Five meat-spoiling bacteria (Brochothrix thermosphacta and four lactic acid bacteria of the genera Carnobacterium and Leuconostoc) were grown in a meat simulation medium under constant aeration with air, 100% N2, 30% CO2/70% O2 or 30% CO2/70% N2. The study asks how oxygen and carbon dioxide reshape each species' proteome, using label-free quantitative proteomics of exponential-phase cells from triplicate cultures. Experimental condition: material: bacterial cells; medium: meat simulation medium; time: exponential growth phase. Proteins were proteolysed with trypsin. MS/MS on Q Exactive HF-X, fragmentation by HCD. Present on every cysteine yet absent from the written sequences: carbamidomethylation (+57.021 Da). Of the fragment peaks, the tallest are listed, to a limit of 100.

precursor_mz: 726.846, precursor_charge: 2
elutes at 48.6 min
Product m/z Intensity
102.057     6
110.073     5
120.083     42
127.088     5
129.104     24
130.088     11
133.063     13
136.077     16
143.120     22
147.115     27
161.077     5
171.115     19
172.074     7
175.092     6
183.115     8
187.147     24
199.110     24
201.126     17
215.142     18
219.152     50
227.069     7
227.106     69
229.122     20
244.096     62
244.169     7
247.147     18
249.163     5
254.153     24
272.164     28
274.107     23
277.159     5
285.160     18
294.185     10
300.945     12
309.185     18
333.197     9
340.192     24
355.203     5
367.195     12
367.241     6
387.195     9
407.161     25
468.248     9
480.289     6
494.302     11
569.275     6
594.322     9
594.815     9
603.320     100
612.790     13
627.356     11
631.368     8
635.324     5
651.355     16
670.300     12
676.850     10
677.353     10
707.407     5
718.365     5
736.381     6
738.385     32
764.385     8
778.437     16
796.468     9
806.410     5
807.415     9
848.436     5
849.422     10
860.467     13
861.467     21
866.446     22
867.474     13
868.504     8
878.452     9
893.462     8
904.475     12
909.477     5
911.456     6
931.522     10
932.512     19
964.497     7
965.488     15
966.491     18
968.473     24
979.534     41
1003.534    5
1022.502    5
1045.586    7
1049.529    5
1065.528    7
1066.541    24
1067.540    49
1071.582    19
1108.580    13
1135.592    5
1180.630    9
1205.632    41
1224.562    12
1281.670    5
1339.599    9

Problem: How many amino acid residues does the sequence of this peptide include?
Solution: The peptide is 12 residues long.

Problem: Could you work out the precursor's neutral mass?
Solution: The value is 1451.677 Da, the product of (m/z − 1.00728) and 2.

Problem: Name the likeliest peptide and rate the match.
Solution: {"IDSDEDFHSLFK": 0.99}

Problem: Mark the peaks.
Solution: 102.057 -> E immonium | 110.073 -> H immonium | 120.083 -> F immonium | 129.104 -> y1-18 | 130.088 -> y1-17 | 147.115 -> y1 | 201.126 -> a2 | 229.122 -> b2 | 277.159 -> y2-17 | 294.185 -> y2 | 494.302 -> y4 | 569.275 -> y9^2+ | 612.790 -> y10^2+ | 631.368 -> y5 | 670.300 -> y11^2+ | 778.437 -> y6 | 893.462 -> y7 | 1022.502 -> y8 | 1224.562 -> y10 | 1339.599 -> y11

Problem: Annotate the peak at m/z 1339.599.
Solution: You are looking at y11 at m/z 1339.599, which corresponds to the last 11 residues (DSDEDFHSLFK), charge 1+.